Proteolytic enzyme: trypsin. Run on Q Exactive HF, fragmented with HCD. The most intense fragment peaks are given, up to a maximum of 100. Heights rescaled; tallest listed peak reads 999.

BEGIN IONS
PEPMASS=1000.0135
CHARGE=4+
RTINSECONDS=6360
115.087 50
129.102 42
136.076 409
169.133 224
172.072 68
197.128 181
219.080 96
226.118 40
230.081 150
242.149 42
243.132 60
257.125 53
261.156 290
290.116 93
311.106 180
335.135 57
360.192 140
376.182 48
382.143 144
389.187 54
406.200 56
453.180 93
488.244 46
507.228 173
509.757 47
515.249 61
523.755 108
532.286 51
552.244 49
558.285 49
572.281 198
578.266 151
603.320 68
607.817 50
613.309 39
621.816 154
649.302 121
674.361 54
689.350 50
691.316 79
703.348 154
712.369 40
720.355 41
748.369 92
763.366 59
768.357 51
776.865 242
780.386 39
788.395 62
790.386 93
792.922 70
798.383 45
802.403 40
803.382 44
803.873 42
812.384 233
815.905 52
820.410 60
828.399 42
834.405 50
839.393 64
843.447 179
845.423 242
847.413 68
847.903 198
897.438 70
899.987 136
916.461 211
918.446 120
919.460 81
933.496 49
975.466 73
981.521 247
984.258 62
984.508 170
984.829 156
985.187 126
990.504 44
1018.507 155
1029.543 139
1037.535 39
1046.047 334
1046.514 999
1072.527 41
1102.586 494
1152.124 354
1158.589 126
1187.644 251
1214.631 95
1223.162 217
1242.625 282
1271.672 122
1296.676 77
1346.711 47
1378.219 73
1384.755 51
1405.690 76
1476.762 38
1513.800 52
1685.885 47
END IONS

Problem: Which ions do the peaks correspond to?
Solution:
129.10: y1-H2O
136.08: Y immonium
169.13: int PV-CO
172.07: b2
197.13: int PV
219.08: int M[Oxidation]A
226.12: int GAP
242.15: int AAV
243.13: int LE
257.13: int NAA
261.16: y2
290.12: int M[Oxidation]AA
311.11: int YM[Oxidation]
335.14: b3
360.19: int PVY
376.18: y3
382.14: int YM[Oxidation]A
389.19: int M[Oxidation]AAV
406.20: int LEY
453.18: int YM[Oxidation]AA
507.23: int PVYM[Oxidation]
523.76: b11(2+)
532.29: y4
572.28: b12(2+)
578.27: int PVYM[Oxidation]A
603.32: y5
613.31: b13-NH3(2+)
621.82: b13(2+)
649.30: int PVYM[Oxidation]AA
674.36: y6
691.32: b6
703.35: b14(2+)
768.36: b15-NH3(2+)
776.87: b15(2+)
788.40: y7
790.39: b7
792.92: y15(2+)
803.38: b16-H2O(2+)
803.87: b16-NH3(2+)
812.38: b16(2+)
828.40: y8-NH3
839.39: b17-NH3(2+)
843.45: y16(2+)
845.42: y8
847.41: b8
847.90: b17(2+)
897.44: b18(2+)
899.99: y17(2+)
916.46: y9
918.45: b9
975.47: b10
981.52: y18(2+)
984.51: y27(3+)
1018.51: b20(2+)
1029.54: y10
1037.54: y19-NH3(2+)
1046.05: y19(2+)
1102.59: y20(2+)
1152.12: y21(2+)
1158.59: y11
1187.64: y22(2+)
1214.63: y23-NH3(2+)
1223.16: y23(2+)
1242.63: b13
1271.67: y12
1296.68: y24(2+)
1384.76: y13
1405.69: b14
1513.80: y14
1685.89: y16

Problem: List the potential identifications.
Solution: GNYAERVGAGAPVYM[Oxidation]AAVLEYLTAEILELAGNAARDNK (very strong)